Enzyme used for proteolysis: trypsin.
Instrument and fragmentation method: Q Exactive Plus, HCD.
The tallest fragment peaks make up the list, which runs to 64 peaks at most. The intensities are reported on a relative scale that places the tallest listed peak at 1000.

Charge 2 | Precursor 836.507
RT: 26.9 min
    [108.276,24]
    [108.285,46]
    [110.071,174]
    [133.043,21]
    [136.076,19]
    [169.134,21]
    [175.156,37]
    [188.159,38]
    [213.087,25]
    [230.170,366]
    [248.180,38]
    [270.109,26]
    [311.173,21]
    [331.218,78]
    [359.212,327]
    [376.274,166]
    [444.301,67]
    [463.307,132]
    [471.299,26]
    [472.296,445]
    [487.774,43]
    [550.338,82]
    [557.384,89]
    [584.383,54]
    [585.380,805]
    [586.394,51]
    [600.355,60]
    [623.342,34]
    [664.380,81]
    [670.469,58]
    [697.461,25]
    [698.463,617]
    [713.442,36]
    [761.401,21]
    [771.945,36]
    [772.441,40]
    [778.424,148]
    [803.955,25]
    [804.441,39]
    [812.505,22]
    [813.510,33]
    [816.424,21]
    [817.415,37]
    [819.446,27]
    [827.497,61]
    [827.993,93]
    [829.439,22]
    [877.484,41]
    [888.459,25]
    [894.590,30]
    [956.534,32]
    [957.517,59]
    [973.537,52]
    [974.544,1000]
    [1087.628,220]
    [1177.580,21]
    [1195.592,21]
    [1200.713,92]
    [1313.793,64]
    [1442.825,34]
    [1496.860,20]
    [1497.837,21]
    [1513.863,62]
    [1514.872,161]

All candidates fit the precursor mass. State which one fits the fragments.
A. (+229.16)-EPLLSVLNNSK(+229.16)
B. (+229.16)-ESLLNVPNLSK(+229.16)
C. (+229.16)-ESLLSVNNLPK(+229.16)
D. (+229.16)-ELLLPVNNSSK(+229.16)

Candidate D. Matched b and y ions stand at 4 for A, 4 for B, 3 for C and 16 for D.

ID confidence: near certain, 99%
Peak labels:
- cleaved tag, 230.17
- internal-PVN, 311.17
- a1, 331.22
- b1, 359.21
- y1, 376.27
- a2, 444.30
- y2, 463.31
- b2, 472.30
- y7^2+, 487.77
- y3, 550.34
- a3, 557.38
- b3, 585.38
- y4, 664.38
- a4, 670.47
- b4, 698.46
- y5-NH3, 761.40
- y5, 778.42
- precursor-H2O^2+, 827.50
- precursor-NH3^2+, 827.99
- y6, 877.48
- b6, 894.59
- y7-H2O, 956.53
- y7-NH3, 957.52
- y7, 974.54
- y8, 1087.63
- y9, 1200.71
- y10, 1313.79